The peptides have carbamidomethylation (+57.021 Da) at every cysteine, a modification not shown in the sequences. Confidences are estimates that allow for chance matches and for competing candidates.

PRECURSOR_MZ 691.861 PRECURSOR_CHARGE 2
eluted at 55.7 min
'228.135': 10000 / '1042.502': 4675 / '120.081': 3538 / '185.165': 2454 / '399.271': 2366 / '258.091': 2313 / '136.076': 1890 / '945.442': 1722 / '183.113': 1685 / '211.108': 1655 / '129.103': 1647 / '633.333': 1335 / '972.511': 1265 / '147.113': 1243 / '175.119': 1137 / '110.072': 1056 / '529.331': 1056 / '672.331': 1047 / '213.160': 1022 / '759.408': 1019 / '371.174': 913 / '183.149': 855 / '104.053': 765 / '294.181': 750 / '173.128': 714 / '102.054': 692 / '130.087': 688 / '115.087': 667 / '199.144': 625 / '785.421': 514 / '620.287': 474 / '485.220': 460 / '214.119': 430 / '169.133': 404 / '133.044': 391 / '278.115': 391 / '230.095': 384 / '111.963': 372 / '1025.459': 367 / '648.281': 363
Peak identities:
147.113 y1
294.181 y2
672.331 y5
785.421 y6
945.442 y7
1042.502 y8
228.135 b2
129.103 y1-H2O
130.087 y1-NH3
211.108 b2-NH3
230.095 PC-CO internal
258.091 PC internal
278.115 NY internal
371.174 LPC internal
485.220 NLPC internal
648.281 PCINY internal
120.081 imm(F)
133.044 imm(C(cam))
136.076 imm(Y)
Assignment: LNLPCINYTFK
Estimated confidence: very strong
Mods: only the fixed ones | Matched intensity: 62% | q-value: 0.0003 | Protein match: Cytidylate kinase (cmk, S6A0E1) | Precursor neutral mass: 1381.707 Da

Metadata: Experimental condition: organism: Treponema pedis; material: cell pellet. The enzyme used for digestion was trypsin. Recorded on Q Exactive.